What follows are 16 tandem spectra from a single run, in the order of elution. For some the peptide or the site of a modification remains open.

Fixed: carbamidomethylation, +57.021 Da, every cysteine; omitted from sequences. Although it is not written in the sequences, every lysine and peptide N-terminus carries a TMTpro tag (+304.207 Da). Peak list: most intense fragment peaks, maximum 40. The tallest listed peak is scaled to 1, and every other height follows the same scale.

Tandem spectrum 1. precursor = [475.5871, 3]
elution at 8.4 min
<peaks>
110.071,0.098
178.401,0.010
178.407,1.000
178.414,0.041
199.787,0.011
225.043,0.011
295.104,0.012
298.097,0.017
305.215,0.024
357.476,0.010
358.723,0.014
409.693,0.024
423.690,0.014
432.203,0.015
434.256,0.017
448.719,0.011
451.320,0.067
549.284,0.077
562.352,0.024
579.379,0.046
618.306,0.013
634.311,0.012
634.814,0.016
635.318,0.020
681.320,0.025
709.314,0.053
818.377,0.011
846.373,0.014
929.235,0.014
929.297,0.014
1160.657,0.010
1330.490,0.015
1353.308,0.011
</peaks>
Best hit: no reliable match
Observed mass: 1423.739 Da

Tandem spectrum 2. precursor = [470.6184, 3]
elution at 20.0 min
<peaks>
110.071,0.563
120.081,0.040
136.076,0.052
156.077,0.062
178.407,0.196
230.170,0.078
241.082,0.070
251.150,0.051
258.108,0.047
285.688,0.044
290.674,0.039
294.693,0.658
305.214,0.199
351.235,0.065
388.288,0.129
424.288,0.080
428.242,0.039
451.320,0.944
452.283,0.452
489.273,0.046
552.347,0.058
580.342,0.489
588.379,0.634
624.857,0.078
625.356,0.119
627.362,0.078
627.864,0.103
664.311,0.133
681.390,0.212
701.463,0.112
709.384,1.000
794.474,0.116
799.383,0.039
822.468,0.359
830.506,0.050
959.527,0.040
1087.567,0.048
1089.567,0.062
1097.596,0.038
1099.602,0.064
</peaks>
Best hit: none found
Observed mass: 1408.833 Da

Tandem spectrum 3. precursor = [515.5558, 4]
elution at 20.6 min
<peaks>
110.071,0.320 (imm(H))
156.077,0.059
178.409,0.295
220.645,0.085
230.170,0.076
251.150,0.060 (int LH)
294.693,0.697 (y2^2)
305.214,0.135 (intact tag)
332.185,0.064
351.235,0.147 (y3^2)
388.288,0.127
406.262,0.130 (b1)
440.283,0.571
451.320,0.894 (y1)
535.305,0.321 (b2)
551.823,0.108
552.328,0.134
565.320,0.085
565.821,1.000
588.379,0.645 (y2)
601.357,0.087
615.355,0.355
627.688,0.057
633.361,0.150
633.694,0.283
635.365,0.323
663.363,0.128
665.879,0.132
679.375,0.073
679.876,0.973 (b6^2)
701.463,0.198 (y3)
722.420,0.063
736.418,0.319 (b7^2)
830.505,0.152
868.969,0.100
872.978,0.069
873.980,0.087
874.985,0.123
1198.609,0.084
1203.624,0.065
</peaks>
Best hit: TEDKEFLHK 80%; else something else 20%
Observed mass: 2058.194 Da

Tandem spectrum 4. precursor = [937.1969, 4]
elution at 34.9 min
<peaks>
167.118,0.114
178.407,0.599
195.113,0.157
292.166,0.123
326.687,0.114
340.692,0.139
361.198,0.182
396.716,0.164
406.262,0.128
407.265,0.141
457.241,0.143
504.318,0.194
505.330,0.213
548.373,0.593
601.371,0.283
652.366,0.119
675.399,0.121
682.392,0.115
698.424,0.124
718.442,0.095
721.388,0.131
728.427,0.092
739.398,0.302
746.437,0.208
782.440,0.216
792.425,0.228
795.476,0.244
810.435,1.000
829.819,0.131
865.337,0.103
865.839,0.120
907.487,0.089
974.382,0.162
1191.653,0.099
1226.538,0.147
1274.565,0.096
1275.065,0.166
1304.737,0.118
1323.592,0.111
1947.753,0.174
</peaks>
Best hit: not identified
Observed mass: 3744.758 Da

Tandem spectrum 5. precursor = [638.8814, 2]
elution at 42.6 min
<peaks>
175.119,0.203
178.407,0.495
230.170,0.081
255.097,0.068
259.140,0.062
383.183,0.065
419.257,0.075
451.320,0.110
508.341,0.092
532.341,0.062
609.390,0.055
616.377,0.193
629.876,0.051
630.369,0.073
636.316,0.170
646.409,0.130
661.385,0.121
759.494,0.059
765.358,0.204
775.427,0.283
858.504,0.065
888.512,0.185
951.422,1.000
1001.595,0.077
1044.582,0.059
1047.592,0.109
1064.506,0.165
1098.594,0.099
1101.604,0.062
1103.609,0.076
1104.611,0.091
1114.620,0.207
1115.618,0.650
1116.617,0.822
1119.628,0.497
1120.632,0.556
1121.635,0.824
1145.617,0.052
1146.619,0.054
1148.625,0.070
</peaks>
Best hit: unknown
Observed mass: 1275.748 Da

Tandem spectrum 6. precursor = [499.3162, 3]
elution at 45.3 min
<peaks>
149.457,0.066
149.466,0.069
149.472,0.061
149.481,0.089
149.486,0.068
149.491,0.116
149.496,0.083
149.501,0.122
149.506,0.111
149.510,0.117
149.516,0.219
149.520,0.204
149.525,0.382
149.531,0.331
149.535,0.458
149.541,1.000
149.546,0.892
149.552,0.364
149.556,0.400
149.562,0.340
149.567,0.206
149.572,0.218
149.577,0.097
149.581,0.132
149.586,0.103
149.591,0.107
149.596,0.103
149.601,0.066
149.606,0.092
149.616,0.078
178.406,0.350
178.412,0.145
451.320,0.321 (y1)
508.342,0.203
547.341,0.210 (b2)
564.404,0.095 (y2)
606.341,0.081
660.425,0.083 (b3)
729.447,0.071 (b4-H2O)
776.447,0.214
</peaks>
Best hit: LEISNAIK 55%; else something else 45%
Observed mass: 1494.927 Da

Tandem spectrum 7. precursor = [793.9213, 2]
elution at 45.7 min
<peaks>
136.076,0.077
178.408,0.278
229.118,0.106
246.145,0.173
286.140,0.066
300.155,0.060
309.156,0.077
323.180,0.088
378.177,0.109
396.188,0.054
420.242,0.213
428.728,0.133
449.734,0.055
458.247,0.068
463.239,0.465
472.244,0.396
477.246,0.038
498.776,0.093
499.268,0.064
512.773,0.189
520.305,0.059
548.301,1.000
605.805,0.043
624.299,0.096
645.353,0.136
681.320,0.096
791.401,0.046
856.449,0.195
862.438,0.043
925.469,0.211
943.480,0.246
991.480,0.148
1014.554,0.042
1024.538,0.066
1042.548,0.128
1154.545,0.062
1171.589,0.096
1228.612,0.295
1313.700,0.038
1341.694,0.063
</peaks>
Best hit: unknown
Observed mass: 1585.828 Da

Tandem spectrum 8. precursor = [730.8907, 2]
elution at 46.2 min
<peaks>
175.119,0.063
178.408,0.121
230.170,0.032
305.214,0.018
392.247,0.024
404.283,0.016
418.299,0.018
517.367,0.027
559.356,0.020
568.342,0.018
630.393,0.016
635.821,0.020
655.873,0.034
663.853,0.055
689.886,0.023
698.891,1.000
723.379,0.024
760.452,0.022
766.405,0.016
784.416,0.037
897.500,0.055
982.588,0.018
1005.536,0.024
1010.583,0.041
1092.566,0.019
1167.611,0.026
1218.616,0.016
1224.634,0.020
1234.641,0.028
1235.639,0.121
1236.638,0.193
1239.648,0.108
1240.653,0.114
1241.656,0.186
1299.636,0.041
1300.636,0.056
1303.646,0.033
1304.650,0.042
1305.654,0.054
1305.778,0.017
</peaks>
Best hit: unassigned
Observed mass: 1459.767 Da

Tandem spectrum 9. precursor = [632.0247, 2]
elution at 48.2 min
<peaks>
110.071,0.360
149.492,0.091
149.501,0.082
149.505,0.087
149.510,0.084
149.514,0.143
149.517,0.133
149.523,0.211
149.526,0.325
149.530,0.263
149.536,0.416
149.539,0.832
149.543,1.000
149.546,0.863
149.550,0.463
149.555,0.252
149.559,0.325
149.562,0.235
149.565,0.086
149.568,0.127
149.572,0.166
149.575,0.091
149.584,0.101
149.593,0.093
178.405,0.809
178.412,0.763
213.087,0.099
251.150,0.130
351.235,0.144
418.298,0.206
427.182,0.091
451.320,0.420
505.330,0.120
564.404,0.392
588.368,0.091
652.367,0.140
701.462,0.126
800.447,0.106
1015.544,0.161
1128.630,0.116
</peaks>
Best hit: unidentified
Observed mass: 1262.035 Da

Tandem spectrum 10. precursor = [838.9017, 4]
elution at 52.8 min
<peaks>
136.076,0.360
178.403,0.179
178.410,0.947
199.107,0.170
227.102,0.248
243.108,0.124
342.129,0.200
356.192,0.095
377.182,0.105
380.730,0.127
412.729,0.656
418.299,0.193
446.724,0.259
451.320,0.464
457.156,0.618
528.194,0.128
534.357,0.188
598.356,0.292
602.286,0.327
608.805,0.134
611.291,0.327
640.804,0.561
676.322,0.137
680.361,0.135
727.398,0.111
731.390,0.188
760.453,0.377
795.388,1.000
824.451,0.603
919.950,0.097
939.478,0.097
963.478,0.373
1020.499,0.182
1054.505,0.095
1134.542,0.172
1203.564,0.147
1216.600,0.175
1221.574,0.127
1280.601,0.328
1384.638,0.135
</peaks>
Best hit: unassigned
Observed mass: 3351.578 Da

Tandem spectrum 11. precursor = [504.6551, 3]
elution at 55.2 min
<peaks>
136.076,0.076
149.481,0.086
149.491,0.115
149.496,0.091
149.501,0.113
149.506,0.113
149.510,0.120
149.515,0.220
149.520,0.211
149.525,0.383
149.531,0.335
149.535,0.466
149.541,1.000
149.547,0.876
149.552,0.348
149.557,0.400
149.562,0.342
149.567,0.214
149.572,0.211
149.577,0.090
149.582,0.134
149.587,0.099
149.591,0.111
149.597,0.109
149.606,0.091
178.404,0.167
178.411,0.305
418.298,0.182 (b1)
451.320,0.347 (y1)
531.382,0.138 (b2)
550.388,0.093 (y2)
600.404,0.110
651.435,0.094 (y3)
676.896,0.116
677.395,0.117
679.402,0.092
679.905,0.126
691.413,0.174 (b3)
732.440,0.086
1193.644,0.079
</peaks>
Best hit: LICVATVK 90%
Bonds covered: 6 of 7
Organism: Homo sapiens
Observed mass: 1510.943 Da

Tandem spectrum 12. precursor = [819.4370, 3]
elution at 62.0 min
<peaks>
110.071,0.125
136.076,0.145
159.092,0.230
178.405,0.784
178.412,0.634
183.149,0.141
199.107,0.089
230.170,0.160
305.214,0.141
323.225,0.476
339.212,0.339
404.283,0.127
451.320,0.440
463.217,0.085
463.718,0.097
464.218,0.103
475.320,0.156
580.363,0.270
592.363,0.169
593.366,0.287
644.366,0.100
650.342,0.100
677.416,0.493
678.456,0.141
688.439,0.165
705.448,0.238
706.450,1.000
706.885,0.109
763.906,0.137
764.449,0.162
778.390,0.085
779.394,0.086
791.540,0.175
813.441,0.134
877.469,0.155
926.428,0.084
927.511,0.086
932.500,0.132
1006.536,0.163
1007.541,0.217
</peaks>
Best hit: not identified
Observed mass: 2455.289 Da

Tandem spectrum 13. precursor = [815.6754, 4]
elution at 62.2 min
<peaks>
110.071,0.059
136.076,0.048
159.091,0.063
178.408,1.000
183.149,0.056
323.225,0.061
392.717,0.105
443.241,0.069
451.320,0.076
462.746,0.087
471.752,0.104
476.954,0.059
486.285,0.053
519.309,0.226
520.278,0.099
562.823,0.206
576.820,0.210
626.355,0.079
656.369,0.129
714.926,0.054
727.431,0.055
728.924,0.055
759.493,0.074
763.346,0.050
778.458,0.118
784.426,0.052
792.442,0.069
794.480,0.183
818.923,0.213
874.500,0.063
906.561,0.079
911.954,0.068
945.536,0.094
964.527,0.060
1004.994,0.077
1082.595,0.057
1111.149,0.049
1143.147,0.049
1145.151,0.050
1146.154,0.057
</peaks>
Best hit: not identified
Observed mass: 3258.672 Da

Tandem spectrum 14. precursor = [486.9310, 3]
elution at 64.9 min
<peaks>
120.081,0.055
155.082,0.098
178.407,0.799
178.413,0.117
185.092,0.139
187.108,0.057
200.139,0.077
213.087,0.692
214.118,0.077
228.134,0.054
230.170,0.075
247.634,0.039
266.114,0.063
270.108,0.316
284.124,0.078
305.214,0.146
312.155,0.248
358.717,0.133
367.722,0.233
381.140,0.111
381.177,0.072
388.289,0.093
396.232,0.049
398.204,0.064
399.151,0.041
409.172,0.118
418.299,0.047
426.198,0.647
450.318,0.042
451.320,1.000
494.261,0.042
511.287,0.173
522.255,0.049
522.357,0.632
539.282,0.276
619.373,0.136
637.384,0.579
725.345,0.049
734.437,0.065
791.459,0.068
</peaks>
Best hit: no peptide assigned
Observed mass: 1457.771 Da

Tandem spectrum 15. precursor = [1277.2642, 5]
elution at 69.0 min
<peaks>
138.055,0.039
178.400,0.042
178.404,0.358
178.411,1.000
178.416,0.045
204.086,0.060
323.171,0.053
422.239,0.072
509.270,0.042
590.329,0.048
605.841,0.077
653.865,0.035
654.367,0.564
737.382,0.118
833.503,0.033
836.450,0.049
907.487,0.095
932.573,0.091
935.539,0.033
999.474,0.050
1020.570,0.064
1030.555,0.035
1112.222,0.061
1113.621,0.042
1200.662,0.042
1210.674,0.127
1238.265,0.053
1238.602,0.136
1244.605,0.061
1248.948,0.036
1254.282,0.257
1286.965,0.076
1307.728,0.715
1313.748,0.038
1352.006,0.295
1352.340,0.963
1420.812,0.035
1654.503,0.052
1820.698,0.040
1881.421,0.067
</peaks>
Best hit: unassigned
Observed mass: 6381.285 Da

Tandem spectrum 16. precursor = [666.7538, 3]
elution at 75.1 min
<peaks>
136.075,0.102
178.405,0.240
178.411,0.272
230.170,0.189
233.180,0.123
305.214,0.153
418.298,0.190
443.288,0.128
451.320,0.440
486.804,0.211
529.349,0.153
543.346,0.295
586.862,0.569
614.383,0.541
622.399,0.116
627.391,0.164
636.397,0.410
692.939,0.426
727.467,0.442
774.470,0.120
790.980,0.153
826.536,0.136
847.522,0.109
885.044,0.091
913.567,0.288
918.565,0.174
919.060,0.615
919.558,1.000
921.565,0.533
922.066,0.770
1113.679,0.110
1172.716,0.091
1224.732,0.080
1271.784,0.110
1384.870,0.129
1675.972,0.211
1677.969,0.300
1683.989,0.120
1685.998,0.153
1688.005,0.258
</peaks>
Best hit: unidentified
Observed mass: 1997.240 Da

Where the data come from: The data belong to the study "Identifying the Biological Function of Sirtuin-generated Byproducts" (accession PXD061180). Sampled organism(s): Homo sapiens. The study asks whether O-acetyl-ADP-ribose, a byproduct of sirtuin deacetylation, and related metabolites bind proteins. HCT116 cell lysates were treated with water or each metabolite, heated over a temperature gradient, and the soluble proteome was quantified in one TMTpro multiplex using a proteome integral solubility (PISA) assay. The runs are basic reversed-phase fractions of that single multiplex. Recorded for this sample: strain: HCT116; material: cell lysate; extract: soluble fraction after 48-58 °C heat gradient; multiplexed treatments: water control, O-acetyl-ADP-ribose, ADP-ribose, nicotinamide, NAD, AMP (1 mM each). Cleavage enzyme: trypsin. Instrument: Orbitrap Fusion Lumos (fragmentation by HCD).